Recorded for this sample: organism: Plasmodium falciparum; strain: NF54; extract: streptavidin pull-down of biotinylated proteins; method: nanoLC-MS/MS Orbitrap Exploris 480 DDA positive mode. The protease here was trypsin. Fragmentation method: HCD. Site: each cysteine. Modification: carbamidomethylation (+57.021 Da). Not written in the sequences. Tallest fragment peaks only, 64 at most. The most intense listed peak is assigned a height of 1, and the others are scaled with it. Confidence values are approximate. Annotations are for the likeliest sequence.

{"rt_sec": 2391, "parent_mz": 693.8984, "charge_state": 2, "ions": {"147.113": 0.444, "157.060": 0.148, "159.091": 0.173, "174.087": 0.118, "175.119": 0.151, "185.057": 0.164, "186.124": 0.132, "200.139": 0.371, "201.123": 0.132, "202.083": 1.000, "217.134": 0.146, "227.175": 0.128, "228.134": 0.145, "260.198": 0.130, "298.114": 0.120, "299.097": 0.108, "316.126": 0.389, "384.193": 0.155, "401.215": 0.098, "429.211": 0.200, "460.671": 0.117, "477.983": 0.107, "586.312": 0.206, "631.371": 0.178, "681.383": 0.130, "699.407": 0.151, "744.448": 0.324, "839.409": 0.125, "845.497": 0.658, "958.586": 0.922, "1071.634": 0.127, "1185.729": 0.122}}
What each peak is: 202.083: b2, 958.586: y8, 845.497: y7, 147.113: y1, 316.126: b3, 200.139: internal-NI-CO, 744.448: y6, 429.211: b4, 631.371: y5, 185.057: b2-NH3, 228.134: internal-NI, 260.198: y2, 227.175: internal-IL, 298.114: b3-H2O, 174.087: a2, 299.097: b3-NH3, 401.215: a4
Peptide: NSNILTLEELIK, almost certain
PTMs: none
Chemical formula: C61H107N15O21
Theoretical neutral mass: 1385.7766 Da
Bonds covered: 8 of 11
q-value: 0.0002